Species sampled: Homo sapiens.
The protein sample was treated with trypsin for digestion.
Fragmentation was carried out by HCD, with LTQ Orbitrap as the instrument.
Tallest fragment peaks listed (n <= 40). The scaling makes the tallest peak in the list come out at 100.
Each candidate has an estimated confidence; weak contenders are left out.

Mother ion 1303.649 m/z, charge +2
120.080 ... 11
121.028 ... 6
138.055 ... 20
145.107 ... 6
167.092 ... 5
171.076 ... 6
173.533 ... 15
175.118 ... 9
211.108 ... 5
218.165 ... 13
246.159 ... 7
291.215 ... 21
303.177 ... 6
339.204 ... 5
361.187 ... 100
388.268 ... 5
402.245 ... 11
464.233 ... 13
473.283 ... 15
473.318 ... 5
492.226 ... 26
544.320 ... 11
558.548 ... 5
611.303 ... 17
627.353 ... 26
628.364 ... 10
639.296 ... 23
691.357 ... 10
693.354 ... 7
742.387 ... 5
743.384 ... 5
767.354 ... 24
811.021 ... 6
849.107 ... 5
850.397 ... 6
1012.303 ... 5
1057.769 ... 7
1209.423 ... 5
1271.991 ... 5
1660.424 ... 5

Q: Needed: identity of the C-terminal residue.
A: Arginine, written R.

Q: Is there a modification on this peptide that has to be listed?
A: Yes. Modification entry: an iTRAQ 4-plex tag on the N-terminus, an iTRAQ 4-plex tag on K13 and oxidation on M15.

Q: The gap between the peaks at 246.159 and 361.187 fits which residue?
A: The residue matching the gap of 115.028 is aspartate (D), residue mass 115.027.

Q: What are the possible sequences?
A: [+144.1021]-TDMFQTVDLFEGK[+144.1021]DM[+15.9949]AAVQR
Confidence: 99%

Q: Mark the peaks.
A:
120.080	imm(F)
175.118	y1+
218.165	a1+
246.159	b1+
303.177	y2+
361.187	b2+
402.245	y3+
464.233	a3+
473.283	y4+
492.226	b3+
544.320	y5+
611.303	a4+
639.296	b4+
691.357	y6+
742.387	y7-CH4SO+
767.354	b5+
850.397	b6-H2O+

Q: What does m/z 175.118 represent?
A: Ion: y1+. m/z: 175.118. Corresponds to the last residue (R), charge 1+.

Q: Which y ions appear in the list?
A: y1, y2, y3, y4, y5 and y6.